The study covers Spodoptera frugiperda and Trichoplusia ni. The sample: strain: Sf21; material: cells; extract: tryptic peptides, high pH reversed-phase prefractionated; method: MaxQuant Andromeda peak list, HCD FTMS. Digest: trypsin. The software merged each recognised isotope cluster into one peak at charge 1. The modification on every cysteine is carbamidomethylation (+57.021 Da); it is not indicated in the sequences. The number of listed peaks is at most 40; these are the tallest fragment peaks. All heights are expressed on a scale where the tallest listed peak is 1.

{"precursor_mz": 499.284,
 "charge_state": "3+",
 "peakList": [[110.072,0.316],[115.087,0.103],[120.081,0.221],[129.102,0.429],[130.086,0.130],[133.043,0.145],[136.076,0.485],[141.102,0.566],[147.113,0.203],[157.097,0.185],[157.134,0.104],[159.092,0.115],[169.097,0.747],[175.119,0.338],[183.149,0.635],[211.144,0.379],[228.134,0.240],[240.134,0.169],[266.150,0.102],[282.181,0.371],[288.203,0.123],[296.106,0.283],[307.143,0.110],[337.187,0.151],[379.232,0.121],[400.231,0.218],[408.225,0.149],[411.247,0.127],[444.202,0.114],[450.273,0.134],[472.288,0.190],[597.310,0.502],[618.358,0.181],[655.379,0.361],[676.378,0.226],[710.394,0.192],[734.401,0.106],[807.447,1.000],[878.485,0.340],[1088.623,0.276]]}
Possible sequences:
1. APAPAPLAPIGEHVR | confident
Modifications: none; Molecular formula: C68H110N20O18; Calculated mass: 1494.8307 Da; Measured neutral mass: 1494.830 Da; Residues the ladder does not order: A1-P2, P6-L7, G11-E12, H13-V14
Peak assignments: 175.119 y1+; 411.247 y3+; 597.310 y5+; 710.394 y6+; 807.447 y7+; 878.485 y8+; 1088.623 y10+; 169.097 b2+; 240.134 b3+; 337.187 b4+; 408.225 b5+; 618.358 b7+; 655.379 y13-H2O++; 141.102 a2+; 183.149 int PL-CO; 211.144 int PL; 266.150 int PAP; 282.181 int APL; 379.232 int PAPL; 450.273 int PAPLA; 110.072 imm H